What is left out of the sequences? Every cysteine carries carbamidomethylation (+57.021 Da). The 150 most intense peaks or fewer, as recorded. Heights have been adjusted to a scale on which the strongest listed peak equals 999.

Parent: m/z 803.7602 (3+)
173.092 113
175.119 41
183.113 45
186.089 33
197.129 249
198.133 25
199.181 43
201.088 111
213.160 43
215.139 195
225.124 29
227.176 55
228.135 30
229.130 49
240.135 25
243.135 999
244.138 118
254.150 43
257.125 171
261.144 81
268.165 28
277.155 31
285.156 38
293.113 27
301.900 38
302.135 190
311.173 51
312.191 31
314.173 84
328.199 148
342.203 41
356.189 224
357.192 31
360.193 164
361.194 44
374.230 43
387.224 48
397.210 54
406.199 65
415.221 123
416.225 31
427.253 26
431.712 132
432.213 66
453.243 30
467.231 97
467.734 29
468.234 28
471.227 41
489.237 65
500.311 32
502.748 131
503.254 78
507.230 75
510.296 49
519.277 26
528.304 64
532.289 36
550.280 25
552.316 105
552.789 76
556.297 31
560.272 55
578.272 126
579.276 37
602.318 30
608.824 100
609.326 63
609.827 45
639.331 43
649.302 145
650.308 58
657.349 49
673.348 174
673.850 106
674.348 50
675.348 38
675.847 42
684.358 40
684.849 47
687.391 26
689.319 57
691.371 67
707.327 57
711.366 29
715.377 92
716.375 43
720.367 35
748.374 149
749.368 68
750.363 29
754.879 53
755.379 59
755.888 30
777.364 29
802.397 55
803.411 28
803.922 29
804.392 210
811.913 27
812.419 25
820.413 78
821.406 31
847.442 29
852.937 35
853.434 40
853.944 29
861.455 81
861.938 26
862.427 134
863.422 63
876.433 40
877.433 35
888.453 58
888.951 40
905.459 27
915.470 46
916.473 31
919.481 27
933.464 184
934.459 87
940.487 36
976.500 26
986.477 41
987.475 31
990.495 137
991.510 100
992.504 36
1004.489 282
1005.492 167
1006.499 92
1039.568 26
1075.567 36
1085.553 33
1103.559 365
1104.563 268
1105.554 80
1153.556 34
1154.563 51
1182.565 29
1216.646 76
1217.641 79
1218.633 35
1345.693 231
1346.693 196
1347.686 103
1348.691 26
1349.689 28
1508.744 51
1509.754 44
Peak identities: 243.135 is y2-18, 1103.559 is b12, 1004.489 is b11, 1104.563 is b12 M+1, 1345.693 is b14, 356.189 is b5, 1346.693 is b14 M+1, 302.135 is internal-TAE, 933.464 is b10, 257.125 is internal-GAGA, 1005.492 is b11 M+1, 360.193 is internal-PVY, 328.199 is a5, 649.302 is internal-PVYM[+15.9949]AA, 862.427 is b9, 415.221 is internal-LTAE, 244.138 is y2-18 M+1, 552.316 is b7, 1347.686 is b14 M+2, 1006.499 is b11 M+2, 715.377 is b8, 314.173 is internal-AEI, 261.144 is y2, 1217.641 is b13 M+1, 1216.646 is b13, 507.230 is internal-PVYM[+15.9949], 406.199 is internal-LEY, 650.308 is internal-PVYM[+15.9949]AA M+1, 1508.744 is b15, 361.194 is internal-PVY M+1, 1509.754 is b15 M+1, 716.375 is b8 M+1, 374.230 is y3, 986.477 is b11-18, 342.203 is internal-VLE, 285.156 is b4, 1075.567 is a12, 940.487 is b11-64, 186.089 is internal-GAG, 1085.553 is b12-18, 357.192 is b5 M+1, 416.225 is internal-LTAE M+1, 987.475 is b11-18 M+1, 228.135 is b3, 453.243 is b6, 268.165 is internal-APV, 905.459 is a10, 1348.691 is b14 M+3, 976.500 is a11, 687.391 is y6
Top hit: VGAGAPVYM[+15.9949]AAVLEYLTAEILEL
ID confidence: very strong
Chemical formula: C111H177N23O34S
Calculated mass: 2408.2549 Da
Precursor error: +1.6 ppm
Explained intensity: 50%
Bonds covered: 16 of 22
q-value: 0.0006
Neutral mass: 2408.259 Da

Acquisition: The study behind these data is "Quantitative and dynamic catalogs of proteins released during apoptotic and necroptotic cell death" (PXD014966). Source organism: Homo sapiens. Urea denaturation and sonication, DTT reduction, iodoacetamide alkylation, LysC/trypsin overnight digestion, C18 StageTip cleanup; label-free LC-MS/MS on Orbitrap instruments. The sample: time: 7 h; method: label-free. Proteins were digested with trypsin. Which fragmentation method? HCD.